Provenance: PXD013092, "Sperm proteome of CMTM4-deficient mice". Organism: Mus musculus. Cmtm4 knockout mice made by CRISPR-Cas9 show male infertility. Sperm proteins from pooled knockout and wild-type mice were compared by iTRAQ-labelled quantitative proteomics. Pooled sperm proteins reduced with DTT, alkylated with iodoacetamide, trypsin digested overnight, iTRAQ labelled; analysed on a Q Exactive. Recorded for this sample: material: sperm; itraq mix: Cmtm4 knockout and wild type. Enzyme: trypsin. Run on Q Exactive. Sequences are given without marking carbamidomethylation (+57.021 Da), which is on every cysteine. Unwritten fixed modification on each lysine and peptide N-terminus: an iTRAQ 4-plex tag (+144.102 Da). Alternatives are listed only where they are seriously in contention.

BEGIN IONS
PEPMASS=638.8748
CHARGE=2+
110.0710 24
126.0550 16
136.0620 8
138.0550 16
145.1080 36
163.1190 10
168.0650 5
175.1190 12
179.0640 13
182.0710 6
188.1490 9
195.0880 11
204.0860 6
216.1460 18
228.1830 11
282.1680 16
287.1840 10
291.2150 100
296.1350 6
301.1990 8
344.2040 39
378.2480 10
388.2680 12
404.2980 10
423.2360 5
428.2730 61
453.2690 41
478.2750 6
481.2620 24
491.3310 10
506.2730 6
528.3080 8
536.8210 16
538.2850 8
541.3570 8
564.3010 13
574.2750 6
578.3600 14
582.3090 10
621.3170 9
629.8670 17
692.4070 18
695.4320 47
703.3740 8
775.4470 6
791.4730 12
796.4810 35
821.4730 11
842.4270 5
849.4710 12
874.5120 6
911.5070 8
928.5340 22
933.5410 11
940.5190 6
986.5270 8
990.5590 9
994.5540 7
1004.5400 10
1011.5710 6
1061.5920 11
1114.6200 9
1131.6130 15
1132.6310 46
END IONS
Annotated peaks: 291.2150 y1; 428.2730 y2; 541.3570 y3; 695.4320 y5; 796.4810 y6; 933.5410 y7; 990.5590 y8; 1061.5920 y9; 216.1460 b1; 287.1840 b2; 344.2040 b3; 481.2620 b4; 582.3090 b5; 849.4710 b8; 986.5270 b9; 564.3010 b5-H2O; 621.3170 b6-H2O; 188.1490 a1; 453.2690 a4; 821.4730 a8; 629.8670 parent-H2O++; 195.0880 int. GH; 296.1350 int. GHT; 110.0710 immonium H; 145.1080 tag ion
Putative peptide: AAGHTGPLHK
Assignment confidence: probable, 90%
Competing matches: -
Modified residues: only the fixed ones
Monoisotopic mass: 1275.7291 Da
Intensity explained: 58%
Precursor neutral mass: 1275.735 Da
Order not shown by the fragments: G6-P7